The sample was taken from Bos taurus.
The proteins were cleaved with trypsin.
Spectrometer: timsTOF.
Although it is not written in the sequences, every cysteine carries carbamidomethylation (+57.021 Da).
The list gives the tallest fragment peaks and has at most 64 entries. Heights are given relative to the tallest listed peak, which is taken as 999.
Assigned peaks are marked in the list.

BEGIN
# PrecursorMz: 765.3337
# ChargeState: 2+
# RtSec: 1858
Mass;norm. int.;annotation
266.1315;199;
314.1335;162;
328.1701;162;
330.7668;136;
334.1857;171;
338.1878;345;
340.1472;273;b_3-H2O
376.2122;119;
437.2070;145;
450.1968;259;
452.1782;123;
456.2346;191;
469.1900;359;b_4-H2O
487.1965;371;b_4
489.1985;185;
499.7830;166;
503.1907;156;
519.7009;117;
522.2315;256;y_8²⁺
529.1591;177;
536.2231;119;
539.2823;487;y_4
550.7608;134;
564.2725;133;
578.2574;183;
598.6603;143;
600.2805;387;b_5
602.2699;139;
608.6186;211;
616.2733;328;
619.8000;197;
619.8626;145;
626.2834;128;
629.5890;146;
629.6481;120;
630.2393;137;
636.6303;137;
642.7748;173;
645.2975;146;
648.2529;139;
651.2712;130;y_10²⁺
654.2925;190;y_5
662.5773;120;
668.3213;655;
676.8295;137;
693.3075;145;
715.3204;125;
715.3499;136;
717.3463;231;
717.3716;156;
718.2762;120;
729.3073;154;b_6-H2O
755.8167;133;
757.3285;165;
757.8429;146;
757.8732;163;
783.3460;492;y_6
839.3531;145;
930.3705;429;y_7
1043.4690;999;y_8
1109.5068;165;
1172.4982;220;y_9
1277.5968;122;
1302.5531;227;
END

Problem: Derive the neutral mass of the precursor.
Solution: (m/z − 1.00728) × 2 = 1528.653 Da.

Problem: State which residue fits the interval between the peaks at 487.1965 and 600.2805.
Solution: The step is 113.0840; leucine or isoleucine (L/I) has residue mass 113.0841 and matches it.

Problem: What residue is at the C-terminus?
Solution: Residue: lysine (K).

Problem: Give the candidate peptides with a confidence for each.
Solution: EVEELM(ox)EDTQYK
Est. probability: 99%

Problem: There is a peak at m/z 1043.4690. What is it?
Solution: mz=1043.4690; ion=y_8; description=the last 8 residues (LMEDTQYK), charge 1+